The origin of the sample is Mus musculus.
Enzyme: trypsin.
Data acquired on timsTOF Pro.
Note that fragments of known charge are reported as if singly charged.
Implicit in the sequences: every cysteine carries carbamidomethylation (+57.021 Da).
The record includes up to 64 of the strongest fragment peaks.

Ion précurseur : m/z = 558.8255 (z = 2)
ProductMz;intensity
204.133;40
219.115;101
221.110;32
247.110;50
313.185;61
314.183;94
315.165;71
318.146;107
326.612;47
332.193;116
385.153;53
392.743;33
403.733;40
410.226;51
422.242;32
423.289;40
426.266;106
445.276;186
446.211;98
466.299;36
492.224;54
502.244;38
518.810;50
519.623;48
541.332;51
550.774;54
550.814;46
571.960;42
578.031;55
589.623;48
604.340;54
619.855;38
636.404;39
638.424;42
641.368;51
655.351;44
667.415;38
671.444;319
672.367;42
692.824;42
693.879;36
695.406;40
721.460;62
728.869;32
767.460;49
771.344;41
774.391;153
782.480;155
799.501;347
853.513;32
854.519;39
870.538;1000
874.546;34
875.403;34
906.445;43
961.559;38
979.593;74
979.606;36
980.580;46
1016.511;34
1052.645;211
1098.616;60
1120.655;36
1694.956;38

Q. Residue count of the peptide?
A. Its length is 10 residues.

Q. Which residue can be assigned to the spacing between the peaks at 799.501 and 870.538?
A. Observed 71.037, residue mass 71.037, matched to alanine (A).

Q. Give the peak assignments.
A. 870.538 -> y8, 799.501 -> y7, 671.444 -> y6, 445.276 -> y4, 782.480 -> y7-NH3, 332.193 -> y3, 318.146 -> b3, 219.115 -> a2, 446.211 -> b4, 314.183 -> y3-H2O, 315.165 -> y3-NH3, 721.460 -> b7-CH4SO, 313.185 -> int AQL, 541.332 -> y5-NH3, 247.110 -> b2, 655.351 -> b6-NH3, 672.367 -> b6, 204.133 -> y2, 853.513 -> y8-NH3

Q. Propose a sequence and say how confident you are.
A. M[+15.9949]VAQLLIQGK, probability 99%

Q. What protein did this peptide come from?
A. HSPB1-associated protein 1 (Hspbap1, Q8BK58), residues 469 to 478.